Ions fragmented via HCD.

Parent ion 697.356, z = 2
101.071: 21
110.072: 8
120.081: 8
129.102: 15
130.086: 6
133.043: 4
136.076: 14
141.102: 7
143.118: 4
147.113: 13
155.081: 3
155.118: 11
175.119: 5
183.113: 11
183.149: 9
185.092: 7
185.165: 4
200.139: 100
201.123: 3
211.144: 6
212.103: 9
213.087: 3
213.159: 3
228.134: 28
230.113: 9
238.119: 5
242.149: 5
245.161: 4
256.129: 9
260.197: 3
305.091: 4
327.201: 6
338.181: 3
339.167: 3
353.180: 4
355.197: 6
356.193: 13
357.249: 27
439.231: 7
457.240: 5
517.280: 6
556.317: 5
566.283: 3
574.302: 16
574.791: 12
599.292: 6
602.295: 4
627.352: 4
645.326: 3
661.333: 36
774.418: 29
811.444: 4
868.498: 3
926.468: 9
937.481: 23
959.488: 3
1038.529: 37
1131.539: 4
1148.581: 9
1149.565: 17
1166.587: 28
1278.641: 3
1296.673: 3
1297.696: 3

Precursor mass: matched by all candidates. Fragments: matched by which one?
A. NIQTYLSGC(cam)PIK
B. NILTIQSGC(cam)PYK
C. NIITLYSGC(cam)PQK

Choice A (NIQTYLSGC(cam)PIK).

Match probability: 90%
Peak assignments:
ion	m/z
a2	200.139
y9	1038.529
y6	661.333
y7	774.418
b2	228.134
y10	1166.587
y3	357.249
y8	937.481
imm. Q	101.071
y10-NH3	1149.565
y5	574.302
y1-H2O	129.102
imm. Y	136.076
y1	147.113
b3	356.193
y10-H2O 2+	574.791
int LS-H2O	183.113
int QT	230.113
int PI-CO	183.149
int QT-H2O	212.103
y10-H2O	1148.581
b4-H2O	439.231
y4	517.280
y1-NH3	130.086
int PI	211.144
int IQ	242.149
b4	457.240
int SGC(cam)	305.091
imm. C(cam)	133.043
b5-H2O	602.295
y2	260.197
b3-H2O	338.181
b3-NH3	339.167
int LS	201.123